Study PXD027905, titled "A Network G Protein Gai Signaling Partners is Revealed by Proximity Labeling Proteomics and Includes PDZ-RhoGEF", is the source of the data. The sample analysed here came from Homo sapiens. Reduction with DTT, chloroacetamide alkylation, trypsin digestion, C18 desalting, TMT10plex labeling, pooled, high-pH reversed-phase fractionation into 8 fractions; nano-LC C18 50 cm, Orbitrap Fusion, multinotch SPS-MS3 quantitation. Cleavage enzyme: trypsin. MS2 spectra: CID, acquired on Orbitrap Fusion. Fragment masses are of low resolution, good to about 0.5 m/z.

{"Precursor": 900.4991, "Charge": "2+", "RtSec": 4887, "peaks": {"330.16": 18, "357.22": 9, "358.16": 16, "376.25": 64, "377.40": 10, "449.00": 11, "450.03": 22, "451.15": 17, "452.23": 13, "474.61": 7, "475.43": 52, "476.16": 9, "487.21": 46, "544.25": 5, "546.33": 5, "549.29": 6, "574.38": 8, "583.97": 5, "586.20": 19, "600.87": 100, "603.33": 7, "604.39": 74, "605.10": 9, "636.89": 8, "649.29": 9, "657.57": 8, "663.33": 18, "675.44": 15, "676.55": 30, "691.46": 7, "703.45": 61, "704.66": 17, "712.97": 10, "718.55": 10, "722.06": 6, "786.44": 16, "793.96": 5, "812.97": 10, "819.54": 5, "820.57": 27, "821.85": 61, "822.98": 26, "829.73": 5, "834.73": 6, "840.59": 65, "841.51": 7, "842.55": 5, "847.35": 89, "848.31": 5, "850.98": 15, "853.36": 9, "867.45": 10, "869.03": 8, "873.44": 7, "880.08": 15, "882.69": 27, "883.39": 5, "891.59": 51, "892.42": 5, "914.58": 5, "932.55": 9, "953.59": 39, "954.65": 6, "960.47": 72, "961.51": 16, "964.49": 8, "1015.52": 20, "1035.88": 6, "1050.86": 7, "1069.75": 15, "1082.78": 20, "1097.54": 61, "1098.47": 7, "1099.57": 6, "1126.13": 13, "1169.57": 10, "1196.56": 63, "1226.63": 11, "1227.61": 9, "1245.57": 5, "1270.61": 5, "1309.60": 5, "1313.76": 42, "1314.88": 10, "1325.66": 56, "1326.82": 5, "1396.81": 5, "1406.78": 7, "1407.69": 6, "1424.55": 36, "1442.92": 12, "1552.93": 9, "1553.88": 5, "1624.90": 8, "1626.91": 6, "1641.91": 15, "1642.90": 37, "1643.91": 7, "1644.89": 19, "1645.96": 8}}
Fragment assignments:
y(1)	376.25
y(2)	475.43
y(3)	604.39
y(4)	703.45
y(5)	840.59
y(6)	953.59
y(7)	1082.78
y(8)	1169.57
y(9)	1226.63
y(10)	1313.76
y(10) 2+	657.57
y(11) 2+	722.06
b(1)	358.16
b(2)	487.21
b(3)	574.38
b(6)	847.35
b(7)	960.47
b(8)	1097.54
b(8) 2+	549.29
b(9)	1196.56
b(10)	1325.66
b(10) 2+	663.33
b(11)-H2O	1406.78
a(1)	330.16
a(3)	546.33
a(4)	603.33
a(11)	1396.81
b(11) 2+ or y(11)-H2O 2+	712.97
precursor-H2O 2+	891.59
y(1) isotope	377.40
y(5) isotope	841.51
b(6) isotope	848.31
y(6) isotope	954.65
b(7) isotope	961.51
b(8) isotope	1098.47
y(9) isotope	1227.61
y(10) isotope	1314.88
b(10) isotope	1326.82
Possible identities:
1. (tmt)-QESGSEIHVEVK(tmt) (very strong)
Calculated monoisotopic mass: 1798.9831 Da
Precursor mass error: +0.3 ppm
Explained intensity: 55%
Backbone bonds with an ion: 11 of 11
Taxon: Homo sapiens